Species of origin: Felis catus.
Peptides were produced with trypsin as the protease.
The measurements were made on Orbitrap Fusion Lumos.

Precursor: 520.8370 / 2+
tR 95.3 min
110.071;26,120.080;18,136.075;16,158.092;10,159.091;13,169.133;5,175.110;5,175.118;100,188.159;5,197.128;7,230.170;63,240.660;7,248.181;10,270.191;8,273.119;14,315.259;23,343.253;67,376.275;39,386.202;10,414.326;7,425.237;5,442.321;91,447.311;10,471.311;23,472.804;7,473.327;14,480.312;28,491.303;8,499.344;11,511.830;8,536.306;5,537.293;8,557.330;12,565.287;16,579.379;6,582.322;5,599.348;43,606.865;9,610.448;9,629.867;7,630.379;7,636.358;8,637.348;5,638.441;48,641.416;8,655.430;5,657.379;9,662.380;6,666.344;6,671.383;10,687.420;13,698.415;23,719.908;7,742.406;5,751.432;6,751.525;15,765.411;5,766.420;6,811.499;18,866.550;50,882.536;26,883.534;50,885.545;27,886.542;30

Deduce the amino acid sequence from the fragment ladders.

Converting the precursor at m/z 520.8370 (2+) to neutral mass gives 1039.659 Da.

Reading the y ions from the C-terminus, with water plus a proton (19.018) as the start:
y1 175.118: +156.100 = R
y? 599.348: +424.230 = residues not identified by this step
y? 698.415: +99.067 = V
From: last y ion; to: whole peptide (MH+); difference: 342.25 = L/I with the terminal +229.16

b ladder (N-terminus first), start = proton (1.007):
b1 343.253: +342.246 = L/I with the terminal +229.16
b2 442.321: +99.068 = V
b4 638.441: +196.120 = a gap consistent with P + V
b5 751.525: +113.084 = L/I
b6 866.550: +115.025 = D
Delta (MH+ - H2O - last b): 156.11 = R

What the steps support is [TMT6plex]-LV[196.120 Da]LDR; they leave the rest open. Each L may be isoleucine.

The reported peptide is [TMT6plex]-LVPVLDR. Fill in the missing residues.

196.120 = PV (calculated 196.121)
Peptide mass: 1039.659 Da (calculated).

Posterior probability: 90%
Fragment assignments: 158.092: y1-NH3, 169.133: int. VP-CO, 175.118: y1, 197.128: int. VP, 230.170: whole tag, 273.119: y2-NH3, 315.259: a1, 343.253: b1, 386.202: y3-NH3, 414.326: a2, 425.237: int. PVLD, 442.321: b2, 511.830: prec-H2O(2+), 582.322: y5-NH3, 599.348: y5, 610.448: a4, 638.441: b4, 698.415: y6, 751.525: b5, 866.550: b6